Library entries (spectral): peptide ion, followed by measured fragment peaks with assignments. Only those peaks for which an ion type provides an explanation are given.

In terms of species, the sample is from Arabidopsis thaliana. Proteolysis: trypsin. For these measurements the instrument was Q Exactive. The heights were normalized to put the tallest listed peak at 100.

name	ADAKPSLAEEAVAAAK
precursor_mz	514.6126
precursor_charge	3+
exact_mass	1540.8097
   peak_mz  rel. int. Annotation
   659.375        100         y7
   683.376         98         b7
   530.331         78         y6
   788.417         78         y8
   754.415         76         b8
   360.223         70         y4
   459.295         56         y5
   883.455         49         b9
   570.292         39         b6
  1156.625         35        y12
   859.457         34         y9
   770.410         23     y8-H2O
   665.364         21     b7-H2O
   641.368         20     y7-H2O
   578.811         18      y12++
   552.279         13     b6-H2O
$$$$
Posterior probability: 0.99